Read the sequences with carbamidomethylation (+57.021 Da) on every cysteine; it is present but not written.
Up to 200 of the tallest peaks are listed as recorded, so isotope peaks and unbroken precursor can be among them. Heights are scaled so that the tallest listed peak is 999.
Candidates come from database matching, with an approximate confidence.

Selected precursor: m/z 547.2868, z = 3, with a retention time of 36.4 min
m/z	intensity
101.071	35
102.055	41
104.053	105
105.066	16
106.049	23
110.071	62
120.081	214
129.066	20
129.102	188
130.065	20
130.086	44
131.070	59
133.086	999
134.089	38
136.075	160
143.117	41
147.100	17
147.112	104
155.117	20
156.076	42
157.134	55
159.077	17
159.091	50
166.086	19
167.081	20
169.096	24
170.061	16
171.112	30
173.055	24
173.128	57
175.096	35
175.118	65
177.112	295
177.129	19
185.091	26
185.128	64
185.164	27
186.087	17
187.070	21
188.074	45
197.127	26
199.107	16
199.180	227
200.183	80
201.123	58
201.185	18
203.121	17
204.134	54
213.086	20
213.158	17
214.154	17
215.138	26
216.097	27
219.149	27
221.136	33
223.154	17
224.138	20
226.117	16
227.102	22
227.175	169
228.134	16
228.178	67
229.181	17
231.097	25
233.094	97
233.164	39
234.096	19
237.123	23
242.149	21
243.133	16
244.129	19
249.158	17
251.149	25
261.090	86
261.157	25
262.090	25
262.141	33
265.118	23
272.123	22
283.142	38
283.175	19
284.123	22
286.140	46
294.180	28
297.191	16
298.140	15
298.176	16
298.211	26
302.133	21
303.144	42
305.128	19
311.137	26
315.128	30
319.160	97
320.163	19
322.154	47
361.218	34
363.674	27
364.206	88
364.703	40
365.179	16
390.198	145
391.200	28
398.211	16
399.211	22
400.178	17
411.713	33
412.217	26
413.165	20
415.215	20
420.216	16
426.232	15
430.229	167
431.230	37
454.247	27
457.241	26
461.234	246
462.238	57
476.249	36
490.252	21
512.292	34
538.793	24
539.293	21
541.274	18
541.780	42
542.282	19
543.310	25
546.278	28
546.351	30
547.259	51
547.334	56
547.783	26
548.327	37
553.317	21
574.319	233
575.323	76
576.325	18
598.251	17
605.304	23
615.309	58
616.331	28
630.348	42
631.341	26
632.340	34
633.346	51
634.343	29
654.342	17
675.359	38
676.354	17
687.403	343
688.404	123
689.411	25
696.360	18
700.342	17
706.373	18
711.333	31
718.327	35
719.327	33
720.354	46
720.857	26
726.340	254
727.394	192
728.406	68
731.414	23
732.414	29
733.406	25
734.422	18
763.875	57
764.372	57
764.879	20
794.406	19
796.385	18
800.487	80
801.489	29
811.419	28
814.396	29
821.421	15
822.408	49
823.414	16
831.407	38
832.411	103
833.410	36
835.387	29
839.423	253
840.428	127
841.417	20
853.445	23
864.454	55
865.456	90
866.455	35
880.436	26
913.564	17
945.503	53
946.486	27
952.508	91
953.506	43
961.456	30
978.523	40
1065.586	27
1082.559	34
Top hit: LATELGDNVPSLPEGK - 90%
Modified residues: none
Calculated mass: 1638.8465 Da
Matched intensity: 13%
Bond coverage: 11 of 15
Observed mass: 1638.839 Da
Peak assignments: 102.055 immonium E, 129.102 y1-18, 130.086 y1-17, 147.112 y1, 157.134 a2, 185.128 b2, 204.134 y2, 364.206 y7^2, 364.703 y7^2 isotope, 412.217 y4-18, 415.215 b4, 430.229 y4, 431.230 y4 isotope, 541.274 p-18^3, 543.310 y5, 630.348 y6, 700.342 b7, 727.394 y7, 763.875 y15^2, 764.372 y15^2 isotope, 764.879 y15^2 2nd isotope, 796.385 b8-18, 814.396 b8
Probable second peptide in the scan: KPAEDGQLIILAAGDK, 3+, precursor 546.97. Ions: 262.141 y2, 297.191 b3, 319.160 y3, 390.198 y4, 426.232 b4, 461.234 y5, 574.319 y6, 687.403 y7, 726.340 b7, 800.487 y8, 839.423 b8, 913.564 y9, 952.508 b9, 1065.586 b10

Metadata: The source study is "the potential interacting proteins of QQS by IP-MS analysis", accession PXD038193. The sample under study is from Arabidopsis thaliana. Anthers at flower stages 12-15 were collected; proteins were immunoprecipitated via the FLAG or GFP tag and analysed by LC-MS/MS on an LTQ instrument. The sample: material: anthers; time: flower stage 12-15; genotype: QQS overexpression (35S:QQS-GFP); extract: anti-GFP immunoprecipitation. Protein digestion was performed with trypsin. MS/MS on LTQ, fragmentation by HCD.